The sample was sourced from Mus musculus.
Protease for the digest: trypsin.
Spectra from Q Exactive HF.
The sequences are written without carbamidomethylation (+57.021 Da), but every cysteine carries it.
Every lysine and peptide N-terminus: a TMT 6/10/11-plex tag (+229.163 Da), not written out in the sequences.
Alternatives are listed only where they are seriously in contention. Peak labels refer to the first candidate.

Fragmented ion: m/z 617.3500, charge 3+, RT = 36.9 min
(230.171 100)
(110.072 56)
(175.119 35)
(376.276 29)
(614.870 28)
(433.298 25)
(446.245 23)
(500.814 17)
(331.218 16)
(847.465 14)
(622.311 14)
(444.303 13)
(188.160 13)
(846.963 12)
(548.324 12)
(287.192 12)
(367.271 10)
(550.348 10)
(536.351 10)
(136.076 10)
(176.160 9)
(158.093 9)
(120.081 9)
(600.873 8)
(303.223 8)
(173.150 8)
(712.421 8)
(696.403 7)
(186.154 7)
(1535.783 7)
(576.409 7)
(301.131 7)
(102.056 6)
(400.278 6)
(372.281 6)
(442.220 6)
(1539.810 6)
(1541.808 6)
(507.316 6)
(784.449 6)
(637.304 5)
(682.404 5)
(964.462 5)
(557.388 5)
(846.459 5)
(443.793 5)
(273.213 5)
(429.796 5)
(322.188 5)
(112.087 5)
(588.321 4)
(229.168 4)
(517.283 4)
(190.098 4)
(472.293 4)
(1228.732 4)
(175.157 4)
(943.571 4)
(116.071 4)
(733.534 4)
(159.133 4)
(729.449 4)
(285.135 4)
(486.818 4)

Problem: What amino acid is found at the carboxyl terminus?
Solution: The residue is arginine (R).

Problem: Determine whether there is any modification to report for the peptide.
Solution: The answer is no.

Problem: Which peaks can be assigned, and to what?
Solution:
175.12 → y1
322.19 → y2
622.31 → y4
964.46 → y7
287.19 → b1
400.28 → b2
443.79 → b4^2
500.81 → b5^2
550.35 → b6^2
1228.73 → b7
614.87 → b7^2
696.40 → b8^2
158.09 → y1-NH3
442.22 → y3-NH3
372.28 → a2
102.06 → immonium E
110.07 → immonium H
112.09 → immonium R-NH3
120.08 → immonium F
136.08 → immonium Y
230.17 → intact tag

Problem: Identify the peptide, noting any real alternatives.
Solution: GLKENVEYHFR [99%]

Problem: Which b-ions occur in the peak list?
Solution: b1, b2, b4, b5, b6, b7 and b8.

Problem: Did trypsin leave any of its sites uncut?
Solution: Number missed: 1, directly after K3.

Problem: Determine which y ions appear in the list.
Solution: y1, y2, y4 and y7.

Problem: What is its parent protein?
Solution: Titin (Ttn, A2ASS6), residues 32080 to 32090.